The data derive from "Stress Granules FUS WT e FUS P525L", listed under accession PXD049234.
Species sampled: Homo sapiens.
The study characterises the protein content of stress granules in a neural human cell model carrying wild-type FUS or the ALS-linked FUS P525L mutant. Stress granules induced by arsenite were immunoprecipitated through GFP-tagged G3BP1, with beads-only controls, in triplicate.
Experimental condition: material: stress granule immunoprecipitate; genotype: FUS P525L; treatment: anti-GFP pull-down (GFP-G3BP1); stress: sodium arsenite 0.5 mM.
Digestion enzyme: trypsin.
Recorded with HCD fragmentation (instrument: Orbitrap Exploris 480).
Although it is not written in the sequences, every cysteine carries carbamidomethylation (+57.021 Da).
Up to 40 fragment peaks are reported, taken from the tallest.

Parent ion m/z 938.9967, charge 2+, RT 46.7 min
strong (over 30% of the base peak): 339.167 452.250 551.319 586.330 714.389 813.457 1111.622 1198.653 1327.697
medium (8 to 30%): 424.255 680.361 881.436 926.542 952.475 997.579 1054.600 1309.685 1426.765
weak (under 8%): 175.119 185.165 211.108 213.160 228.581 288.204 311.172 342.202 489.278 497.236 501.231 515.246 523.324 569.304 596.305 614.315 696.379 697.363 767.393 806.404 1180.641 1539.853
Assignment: [Gln->pyro-Glu]-QVQLEKTELKM[Oxidation]DFLR
Chance of being right: 0.95
Chemical formula: C83H137N21O26S
Theoretical neutral mass: 1875.9764 Da
Precursor error: +1.3 ppm
Share of listed intensity explained: 38%
Cleavages seen: 6 of 14
From protein: Dachshund homolog 1 (DACH1, Q9UI36)
Measured neutral mass: 1875.979 Da
Stretches of unproven order: Q1-V2, E5-M11, D12-F13
Marked peaks: 339.167 (b3), 1327.697 (b11), 452.250 (b4), 424.255 (a4), 1309.685 (b11-H2O), 175.119 (y1), 211.108 (b2), 311.172 (a3), 288.204 (y2)